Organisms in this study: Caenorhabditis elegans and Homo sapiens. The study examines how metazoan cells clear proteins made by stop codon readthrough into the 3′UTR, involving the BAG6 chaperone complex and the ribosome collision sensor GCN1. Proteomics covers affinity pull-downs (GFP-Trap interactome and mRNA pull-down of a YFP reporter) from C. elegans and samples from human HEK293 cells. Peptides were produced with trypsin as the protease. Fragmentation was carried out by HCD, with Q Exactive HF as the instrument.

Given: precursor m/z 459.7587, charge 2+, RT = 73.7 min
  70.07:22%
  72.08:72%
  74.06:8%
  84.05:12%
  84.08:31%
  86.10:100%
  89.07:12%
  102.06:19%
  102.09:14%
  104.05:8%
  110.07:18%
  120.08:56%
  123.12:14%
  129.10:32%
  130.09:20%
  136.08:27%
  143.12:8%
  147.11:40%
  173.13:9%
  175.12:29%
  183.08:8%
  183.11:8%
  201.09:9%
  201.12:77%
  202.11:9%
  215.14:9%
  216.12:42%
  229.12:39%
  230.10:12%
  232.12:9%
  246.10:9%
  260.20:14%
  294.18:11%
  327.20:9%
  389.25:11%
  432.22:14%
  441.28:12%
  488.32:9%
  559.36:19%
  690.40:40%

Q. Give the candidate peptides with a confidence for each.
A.
1) VEMAVLTR (0.99)

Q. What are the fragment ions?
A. {"175.12": "y1 +R", "389.25": "y3 +LT", "488.32": "y4 +V", "559.36": "y5 +A", "690.40": "y6 +M", "229.12": "b2 +VE", "201.12": "a2", "215.14": "int. LT", "72.08": "imm V", "74.06": "imm T", "84.05": "imm E-H2O", "86.10": "imm L/I", "102.06": "imm E", "104.05": "imm M"}

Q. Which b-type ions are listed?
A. b2.

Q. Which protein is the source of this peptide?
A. Proteasome subunit alpha type-4 (pas-3, Q9N599, Caenorhabditis elegans), residues 208 to 215.

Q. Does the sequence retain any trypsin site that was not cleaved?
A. Count: 0.